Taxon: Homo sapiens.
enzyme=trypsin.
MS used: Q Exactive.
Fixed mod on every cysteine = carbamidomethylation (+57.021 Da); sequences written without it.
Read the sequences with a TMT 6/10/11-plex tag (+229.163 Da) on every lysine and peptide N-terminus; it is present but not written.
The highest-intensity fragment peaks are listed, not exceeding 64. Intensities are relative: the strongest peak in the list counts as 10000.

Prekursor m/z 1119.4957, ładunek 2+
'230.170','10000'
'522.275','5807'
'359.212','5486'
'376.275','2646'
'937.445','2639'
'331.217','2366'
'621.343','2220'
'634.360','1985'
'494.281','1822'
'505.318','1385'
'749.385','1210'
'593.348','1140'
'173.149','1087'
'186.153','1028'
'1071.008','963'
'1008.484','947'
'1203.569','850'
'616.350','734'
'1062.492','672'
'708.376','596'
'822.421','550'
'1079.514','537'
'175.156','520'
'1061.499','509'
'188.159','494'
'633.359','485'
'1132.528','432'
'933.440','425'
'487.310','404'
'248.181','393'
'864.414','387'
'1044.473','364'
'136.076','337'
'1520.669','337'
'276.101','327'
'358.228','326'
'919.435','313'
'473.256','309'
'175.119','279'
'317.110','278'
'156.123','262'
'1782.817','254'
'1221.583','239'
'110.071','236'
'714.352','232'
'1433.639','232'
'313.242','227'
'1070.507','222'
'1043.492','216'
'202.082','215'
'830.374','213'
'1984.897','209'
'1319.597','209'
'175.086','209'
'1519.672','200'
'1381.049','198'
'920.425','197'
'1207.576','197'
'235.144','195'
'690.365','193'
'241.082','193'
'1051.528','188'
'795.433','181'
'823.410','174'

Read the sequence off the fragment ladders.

The precursor ion at m/z 1119.4957 carries charge 2+, so its neutral mass is 2236.977 Da.

y series, read from the C-terminus, starting from water plus a proton (19.018):
y1 376.275: +357.257 = K(+229.16)
y2 505.318: +129.043 = E
y3 634.360: +129.042 = E
y4 749.385: +115.025 = D
y5 864.414: +115.029 = D
Difference between MH+ and the last y ion: 1373.57 = residues left unassigned

b series, read from the N-terminus, starting from a proton (1.007):
b1 359.212: +358.205 = E with the terminal +229.16
b2 522.275: +163.063 = Y
b3 621.343: +99.068 = V
b4 708.376: +87.033 = S
b5 822.421: +114.045 = N
b6 937.445: +115.024 = D
b7 1008.484: +71.039 = A
b8 1079.514: +71.030 = A
b9 1207.576: +128.062 = Q

Joining the ladders at b 1207.576 and y 864.414: 167.00 = S(+79.97)

EYVSNDAAQS[Phospho]DDEEK, calculated mass 2236.978 Da, is the peptide that was matched.

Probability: 0.99
Annotated peaks: 136.08 (immonium Y), 202.08 (int SN), 230.17 (intact tag), 317.11 (int SND), 331.22 (a1), 359.21 (b1), 376.28 (y1), 487.31 (y2-H2O), 494.28 (a2), 505.32 (y2), 522.28 (b2), 593.35 (a3), 616.35 (y3-H2O), 621.34 (b3), 634.36 (y3), 690.37 (b4-H2O), 708.38 (b4), 749.39 (y4), 822.42 (b5), 864.41 (y5), 919.44 (b6-H2O), 920.43 (b6-NH3), 933.44 (y6-H3PO4), 937.45 (b6), 1008.48 (b7), 1051.53 (a8), 1061.50 (b8-H2O), 1062.49 (b8-NH3), 1070.51 (p-H3PO4^2), 1079.51 (b8), 1132.53 (y8-H3PO4), 1203.57 (y9-H3PO4), 1207.58 (b9), 1519.67 (y12-H3PO4), 1520.67 (y12-H3PO4 M+1)